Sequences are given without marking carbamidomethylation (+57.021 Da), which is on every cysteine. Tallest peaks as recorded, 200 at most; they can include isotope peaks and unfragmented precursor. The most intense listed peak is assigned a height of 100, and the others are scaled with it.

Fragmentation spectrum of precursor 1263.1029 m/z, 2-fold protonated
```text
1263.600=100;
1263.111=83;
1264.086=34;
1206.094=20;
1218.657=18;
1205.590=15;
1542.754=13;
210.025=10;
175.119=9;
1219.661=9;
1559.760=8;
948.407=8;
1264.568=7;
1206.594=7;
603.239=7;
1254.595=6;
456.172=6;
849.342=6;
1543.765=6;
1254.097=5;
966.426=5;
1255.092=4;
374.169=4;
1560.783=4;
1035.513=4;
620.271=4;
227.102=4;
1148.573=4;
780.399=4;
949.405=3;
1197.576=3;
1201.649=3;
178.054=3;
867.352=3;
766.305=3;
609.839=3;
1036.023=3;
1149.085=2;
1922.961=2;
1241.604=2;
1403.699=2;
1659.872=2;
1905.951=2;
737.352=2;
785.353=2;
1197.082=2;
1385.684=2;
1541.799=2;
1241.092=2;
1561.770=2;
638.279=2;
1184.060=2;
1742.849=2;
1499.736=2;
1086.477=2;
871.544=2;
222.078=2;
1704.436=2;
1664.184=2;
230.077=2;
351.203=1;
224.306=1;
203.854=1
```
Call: DNPEFYTVPEDSMETIGGVLRR
Est. probability: 90%
PTMs: none | Formula: C109H169N29O38S | Monoisotopic mass: 2524.1904 Da | Error: +0.3 ppm | Explained intensity: 44% | Bond coverage: 10 of 21 | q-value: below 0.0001
Explained peaks:
y1+ 175.12
int(PE) 227.10
b2+ 230.08
int(PEF) 374.17
b4+ 456.17
b5+ 603.24
y11++ 609.84
int(PEFYT) 638.28
int(PEFYTV) 737.35
b6+ 766.31
y14++ 780.40
b7-H2O+ 849.34
b7+ 867.35
y8+ 871.54
b8-H2O+ 948.41
b8-H2O+ isotope 949.41
b8+ 966.43
y18++ 1035.51
y18++ isotope 1036.02
y20++ 1148.57
y20++ isotope 1149.09
y21-NH3++ 1197.08
y21-NH3++ isotope 1197.58
y11-NH3+ 1201.65
y21++ 1205.59
y21++ isotope 1206.09
y21++ 2nd isotope 1206.59
y11+ 1218.66
y11+ isotope 1219.66
parent-H2O++ 1254.10
parent-H2O++ isotope 1254.60
parent-H2O++ 2nd isotope 1255.09
y14-H2O+ 1541.80
y14-NH3+ 1542.75
y14-NH3+ isotope 1543.77
y14+ 1559.76
y16-NH3+ 1742.85
y17-NH3+ 1905.95
y17+ 1922.96

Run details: The study's record names Leishmania tarentolae and Trypanosoma cruzi cruzi. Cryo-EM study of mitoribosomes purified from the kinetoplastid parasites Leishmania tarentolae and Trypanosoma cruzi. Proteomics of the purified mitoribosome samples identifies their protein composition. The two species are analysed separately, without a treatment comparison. Protein cleavage by trypsin. MS/MS on Q Exactive, fragmentation by HCD.